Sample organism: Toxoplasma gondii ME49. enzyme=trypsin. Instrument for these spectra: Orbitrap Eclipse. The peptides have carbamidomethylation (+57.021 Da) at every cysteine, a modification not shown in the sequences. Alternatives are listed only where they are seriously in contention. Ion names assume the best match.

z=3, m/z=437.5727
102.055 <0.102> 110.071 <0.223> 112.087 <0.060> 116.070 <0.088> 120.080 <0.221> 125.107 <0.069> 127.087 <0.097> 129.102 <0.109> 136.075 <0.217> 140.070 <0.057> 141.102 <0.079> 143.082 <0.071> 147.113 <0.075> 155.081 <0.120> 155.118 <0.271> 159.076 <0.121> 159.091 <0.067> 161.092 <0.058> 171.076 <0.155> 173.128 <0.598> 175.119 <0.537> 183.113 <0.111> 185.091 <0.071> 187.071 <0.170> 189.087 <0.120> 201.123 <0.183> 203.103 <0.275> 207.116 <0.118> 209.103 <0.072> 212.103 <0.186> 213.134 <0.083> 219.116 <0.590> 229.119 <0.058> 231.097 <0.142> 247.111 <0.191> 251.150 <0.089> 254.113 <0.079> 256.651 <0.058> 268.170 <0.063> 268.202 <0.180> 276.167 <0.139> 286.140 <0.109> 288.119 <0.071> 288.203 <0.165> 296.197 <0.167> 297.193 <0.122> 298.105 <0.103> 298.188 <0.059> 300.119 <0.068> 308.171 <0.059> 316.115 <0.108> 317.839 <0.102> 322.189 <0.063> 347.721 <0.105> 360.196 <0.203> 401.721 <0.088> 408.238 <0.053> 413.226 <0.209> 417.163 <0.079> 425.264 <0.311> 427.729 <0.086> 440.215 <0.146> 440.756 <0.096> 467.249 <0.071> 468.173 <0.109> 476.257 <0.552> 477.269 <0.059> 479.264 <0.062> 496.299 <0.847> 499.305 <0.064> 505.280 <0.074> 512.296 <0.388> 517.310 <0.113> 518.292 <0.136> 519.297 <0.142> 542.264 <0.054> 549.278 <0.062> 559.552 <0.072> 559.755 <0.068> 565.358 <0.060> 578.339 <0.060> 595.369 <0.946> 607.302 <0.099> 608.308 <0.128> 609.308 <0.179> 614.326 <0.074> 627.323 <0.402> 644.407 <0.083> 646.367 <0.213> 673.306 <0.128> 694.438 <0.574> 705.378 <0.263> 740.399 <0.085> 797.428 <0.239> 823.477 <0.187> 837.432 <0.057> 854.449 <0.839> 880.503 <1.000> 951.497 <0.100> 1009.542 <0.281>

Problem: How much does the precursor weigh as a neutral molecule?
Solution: 1309.696 Da, obtained as 3 × (m/z − 1.00728).

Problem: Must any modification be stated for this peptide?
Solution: No, none.

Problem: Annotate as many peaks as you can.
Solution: y1 +R = 175.119, y2 +L = 288.203, y3 +H = 425.264, y3^2 = 213.134, y4 +A = 496.299, y5 +V = 595.369, y5^2 = 298.188, y6 +V = 694.438, y6^2 = 347.721, y7 +E = 823.477, y8 +G = 880.503, y8^2 = 440.756, y9 +E = 1009.542, y9^2 = 505.280, b2 +LS = 201.123, y3-NH3 = 408.238, y5-NH3 = 578.339, b2-H2O = 183.113, a2 = 173.128, internal GEV = 286.140, internal TEG = 288.119, internal EGE-H2O = 298.105, internal VAH = 308.171, internal EGE = 316.115, internal AHL = 322.189, internal TEGE = 417.163, imm(E) = 102.055, imm(H) = 110.071, imm(R-NH3) = 112.087

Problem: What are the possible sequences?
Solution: LSTEGEVVAHLR
ID confidence: very high, 99%